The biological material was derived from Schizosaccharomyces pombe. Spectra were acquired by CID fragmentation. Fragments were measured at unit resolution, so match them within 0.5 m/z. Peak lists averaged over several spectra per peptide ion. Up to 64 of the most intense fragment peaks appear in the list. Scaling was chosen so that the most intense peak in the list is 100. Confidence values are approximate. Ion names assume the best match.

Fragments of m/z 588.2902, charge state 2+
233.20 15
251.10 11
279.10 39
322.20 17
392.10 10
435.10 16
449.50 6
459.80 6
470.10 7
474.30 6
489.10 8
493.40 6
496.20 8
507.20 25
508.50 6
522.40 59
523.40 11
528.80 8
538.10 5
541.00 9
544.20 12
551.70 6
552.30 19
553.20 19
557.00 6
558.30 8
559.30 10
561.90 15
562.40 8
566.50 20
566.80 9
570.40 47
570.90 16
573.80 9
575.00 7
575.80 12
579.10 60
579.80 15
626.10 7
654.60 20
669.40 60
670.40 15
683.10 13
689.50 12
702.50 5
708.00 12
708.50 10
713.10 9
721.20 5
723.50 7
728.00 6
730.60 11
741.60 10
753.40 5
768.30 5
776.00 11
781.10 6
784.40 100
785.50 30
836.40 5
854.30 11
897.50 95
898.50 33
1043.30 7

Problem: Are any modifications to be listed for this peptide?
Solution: No, there is none to report.

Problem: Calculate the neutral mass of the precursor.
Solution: From (m/z − 1.00728) × 2 we get 1174.566 Da.

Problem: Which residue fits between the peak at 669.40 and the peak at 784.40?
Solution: Taking the difference yields 115.00, in agreement with aspartate (D), residue mass 115.03.

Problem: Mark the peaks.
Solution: 251.10 = a2, 279.10 = b2, 322.20 = y2, 392.10 = b3, 449.50 = y7^2, 507.20 = b4, 522.40 = y4, 523.40 = y4 isotope, 579.10 = p-18^2, 669.40 = y5, 670.40 = y5 isotope, 784.40 = y6, 785.50 = y6 isotope, 836.40 = b7-18, 854.30 = b7, 897.50 = y7, 898.50 = y7 isotope

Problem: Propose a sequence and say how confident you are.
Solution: YDIDFSLFR
Confidence: almost certain, 99%
Alternatives: nothing close

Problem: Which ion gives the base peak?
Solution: The peak at m/z 784.40 is y6: the last 6 residues (DFSLFR), charge 1+.

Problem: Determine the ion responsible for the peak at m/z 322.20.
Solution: The peak at m/z 322.20 is assigned to y2, which represents the last 2 residues (FR), charge 1+.